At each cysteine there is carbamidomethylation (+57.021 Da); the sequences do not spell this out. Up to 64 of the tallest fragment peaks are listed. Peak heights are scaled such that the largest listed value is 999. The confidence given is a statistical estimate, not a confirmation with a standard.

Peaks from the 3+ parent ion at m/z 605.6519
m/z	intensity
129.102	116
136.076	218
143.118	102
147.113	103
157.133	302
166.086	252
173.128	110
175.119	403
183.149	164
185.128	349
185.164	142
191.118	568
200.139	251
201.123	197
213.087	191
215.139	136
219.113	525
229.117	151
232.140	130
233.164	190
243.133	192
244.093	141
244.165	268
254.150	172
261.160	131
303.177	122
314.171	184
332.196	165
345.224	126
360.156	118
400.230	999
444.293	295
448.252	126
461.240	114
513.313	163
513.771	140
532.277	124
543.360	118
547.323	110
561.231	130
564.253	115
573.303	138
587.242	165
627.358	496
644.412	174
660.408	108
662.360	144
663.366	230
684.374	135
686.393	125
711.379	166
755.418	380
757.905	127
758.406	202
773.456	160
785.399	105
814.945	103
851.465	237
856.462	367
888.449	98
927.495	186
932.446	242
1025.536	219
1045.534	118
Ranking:
1. AFLEALDQATQNLPQR, 0.99
PTMs: none; Chemical formula: C79H127N23O26; Precursor error: +0.9 ppm; Matched intensity: 37%; Order not fixed by the main ion series: A1-F2, L6-Q8
Fragment matches: 400.230 y3, 191.118 a2, 219.113 b2, 627.358 y5, 175.119 y1, 755.418 y6, 856.462 y7, 927.495 y8, 314.171 internal LEA, 332.196 b3, 513.313 y4, 532.277 b5, 303.177 y2, 461.240 b4, 888.449 b8

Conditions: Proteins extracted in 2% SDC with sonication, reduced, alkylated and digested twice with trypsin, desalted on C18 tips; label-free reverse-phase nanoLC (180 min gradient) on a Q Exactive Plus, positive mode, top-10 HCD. Sample conditions: organism: Synechococcus; treatment: uninfected. Protease used: trypsin. Fragmentation: HCD.